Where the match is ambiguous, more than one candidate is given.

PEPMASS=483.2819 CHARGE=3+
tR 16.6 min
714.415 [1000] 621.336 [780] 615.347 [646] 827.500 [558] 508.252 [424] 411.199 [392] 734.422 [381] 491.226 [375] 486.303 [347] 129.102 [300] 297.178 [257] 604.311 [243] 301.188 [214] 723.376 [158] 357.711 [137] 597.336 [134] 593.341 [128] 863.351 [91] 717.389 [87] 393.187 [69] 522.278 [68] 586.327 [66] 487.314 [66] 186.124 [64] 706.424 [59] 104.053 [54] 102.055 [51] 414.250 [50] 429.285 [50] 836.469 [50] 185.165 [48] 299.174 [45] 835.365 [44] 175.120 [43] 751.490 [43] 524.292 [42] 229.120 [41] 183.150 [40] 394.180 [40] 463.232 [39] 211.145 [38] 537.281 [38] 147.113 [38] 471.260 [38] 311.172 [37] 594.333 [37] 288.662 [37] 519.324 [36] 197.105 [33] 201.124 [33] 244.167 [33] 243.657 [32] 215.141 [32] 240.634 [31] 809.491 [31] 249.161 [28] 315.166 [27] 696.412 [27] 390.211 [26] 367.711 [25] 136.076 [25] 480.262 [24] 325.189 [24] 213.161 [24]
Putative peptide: (-17.03)-QGKNPLIVEGKGPK [99%]
Modified residues: cyclisation to pyroglutamate on the N-terminus
Formula: C65H110N18O19
Precursor error: +3.0 ppm
Intensity explained: 83%
Protein: Pyruvate flavodoxin/ferredoxin oxidoreductase domain protein (Amuc_0799, B2UQ98)
Residues whose order the peaks leave open: Q1-N4
Fragment matches:
714.415 [1000][y7] 621.336 [780][b6] 615.347 [646][y6] 827.500 [558][y8] 508.252 [424][b5] 411.199 [392][b4] 734.422 [381][b7] 491.226 [375][b5-NH3] 486.303 [347][y5] 129.102 [300][y1-H2O] 297.178 [257][?] 604.311 [243][b6-NH3] 301.188 [214][y3] 723.376 [158][?] 357.711 [137][y7 2+] 597.336 [134][y6-H2O] 593.341 [128][a6] 863.351 [91][?] 717.389 [87][b7-NH3] 393.187 [69][b4-H2O] 522.278 [68][?] 586.327 [66][?] 487.314 [66][?] 186.124 [64][GK internal] 706.424 [59][a7] 104.053 [54][?] 102.055 [51][E immonium] 414.250 [50][y8 2+] 429.285 [50][y4] 836.469 [50][?] 185.165 [48][IV-CO internal] 299.174 [45][y6-H2O 2+] 835.365 [44][?] 175.120 [43][?] 751.490 [43][?] 524.292 [42][?] 229.120 [41][VE internal] 183.150 [40][PL-CO internal] 394.180 [40][?] 463.232 [39][?] 211.145 [38][PL internal] 537.281 [38][?] 147.113 [38][y1] 471.260 [38][?] 311.172 [37][b6 2+] 594.333 [37][?] 288.662 [37][?] 519.324 [36][y10 2+] 197.105 [33][?] 201.124 [33][VE-CO internal] 244.167 [33][y2] 243.657 [32][y5 2+] 215.141 [32][?] 240.634 [31][?] 809.491 [31][y8-H2O] 249.161 [28][?] 315.166 [27][EGK internal] 696.412 [27][y7-H2O] 390.211 [26][?] 367.711 [25][b7 2+] 136.076 [25][?] 480.262 [24][?] 325.189 [24][NPL internal] 213.161 [24][IV internal]

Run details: The sample was prepared from Akkermansia muciniphila ATCC BAA-835. Sample conditions: strain: MucT (ATCC BAA-835); material: cells; medium: basal medium; treatment: vehicle control; time: 21 h. Cleaved with trypsin. Instrument: Orbitrap Exploris 480; fragmentation: HCD.